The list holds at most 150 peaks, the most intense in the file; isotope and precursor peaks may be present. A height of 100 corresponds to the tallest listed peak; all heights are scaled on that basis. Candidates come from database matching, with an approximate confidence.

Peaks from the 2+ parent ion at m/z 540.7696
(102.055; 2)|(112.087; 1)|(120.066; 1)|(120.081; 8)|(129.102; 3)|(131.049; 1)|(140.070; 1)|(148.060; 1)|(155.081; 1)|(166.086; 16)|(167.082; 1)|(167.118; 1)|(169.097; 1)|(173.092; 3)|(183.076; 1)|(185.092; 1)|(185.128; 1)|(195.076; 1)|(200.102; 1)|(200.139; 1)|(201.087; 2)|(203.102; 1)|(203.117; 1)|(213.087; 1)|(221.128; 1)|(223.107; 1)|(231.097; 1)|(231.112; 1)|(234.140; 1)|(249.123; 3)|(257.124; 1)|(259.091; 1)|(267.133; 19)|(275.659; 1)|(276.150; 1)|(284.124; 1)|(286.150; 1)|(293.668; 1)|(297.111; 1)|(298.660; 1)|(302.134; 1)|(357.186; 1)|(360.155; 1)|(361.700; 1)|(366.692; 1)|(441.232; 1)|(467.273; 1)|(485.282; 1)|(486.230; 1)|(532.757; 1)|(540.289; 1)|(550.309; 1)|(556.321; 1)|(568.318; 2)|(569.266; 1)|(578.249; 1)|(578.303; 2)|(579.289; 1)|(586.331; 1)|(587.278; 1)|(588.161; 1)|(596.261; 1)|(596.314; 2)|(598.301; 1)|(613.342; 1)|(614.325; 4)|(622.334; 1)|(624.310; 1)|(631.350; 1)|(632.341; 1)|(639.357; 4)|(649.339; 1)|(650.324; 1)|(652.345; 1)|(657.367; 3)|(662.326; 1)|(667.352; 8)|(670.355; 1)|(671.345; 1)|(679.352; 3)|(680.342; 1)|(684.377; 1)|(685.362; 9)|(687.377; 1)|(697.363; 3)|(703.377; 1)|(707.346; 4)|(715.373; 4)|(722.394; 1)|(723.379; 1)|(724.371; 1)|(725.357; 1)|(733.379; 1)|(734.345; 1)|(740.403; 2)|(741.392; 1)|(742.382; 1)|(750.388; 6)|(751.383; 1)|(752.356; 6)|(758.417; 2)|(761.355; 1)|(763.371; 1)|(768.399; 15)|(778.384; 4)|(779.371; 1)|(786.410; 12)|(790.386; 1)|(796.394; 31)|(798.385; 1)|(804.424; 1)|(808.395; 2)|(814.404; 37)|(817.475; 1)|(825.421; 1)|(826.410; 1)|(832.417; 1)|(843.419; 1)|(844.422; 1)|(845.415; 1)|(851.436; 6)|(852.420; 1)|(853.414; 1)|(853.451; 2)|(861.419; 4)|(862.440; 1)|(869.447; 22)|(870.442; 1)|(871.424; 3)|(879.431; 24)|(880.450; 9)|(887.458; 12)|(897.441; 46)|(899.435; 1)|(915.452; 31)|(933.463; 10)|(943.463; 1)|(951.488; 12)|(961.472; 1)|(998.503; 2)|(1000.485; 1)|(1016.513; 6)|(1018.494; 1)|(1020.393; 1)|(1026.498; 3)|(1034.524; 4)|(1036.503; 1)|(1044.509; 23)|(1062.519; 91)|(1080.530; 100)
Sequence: EAKREAETF (confidence 99%)
Mods: none | Theoretical neutral mass: 1079.5247 Da | Error: -0.1 ppm | Intensity explained: 58% | Cleavages seen: 8 of 8 | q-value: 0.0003 | Order not fixed by the main ion series: none
What each peak is: y1 166.086, y2 267.133, y5 596.261, y6 752.356, y7 880.450, y8 951.488, b2 201.087, b4 485.282, b5 614.325, b6 685.362, b7 814.404, b8 915.452, y2-18 249.123, y5-18 578.249, y6-18 734.345, y7-18 862.440, b2-18 183.076, b4-18 467.273, b4-18^2 234.140, b5-18 596.314, b5-18^2 298.660, b6-18 667.352, b7-18 796.394, b8-18 897.441, a1 102.055, a2 173.092, a5 586.331, a6 657.367, a7 786.410, a8 887.458, precursor 1080.530, AK internal 200.139, ET-28 internal 203.102, ET-18 internal 213.087, ET internal 231.097, AET-18 internal 284.124, RE internal 286.150, AET internal 302.134, REA internal 357.186, REAE internal 486.230, imm. R-17 112.087, imm. F 120.081

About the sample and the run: Conditions of this sample: organism: Homo sapiens infected with Mycobacterium bovis BCG; strain: THP-1; material: macrophage-like cells (PMA-differentiated); treatment: infection with BCG-GFP; extract: HLA class I-bound peptides (W6/32 immunoprecipitation); fraction: pooled odd HPLC fractions. The samples were not digested with a protease. Acquired on Orbitrap Fusion Lumos.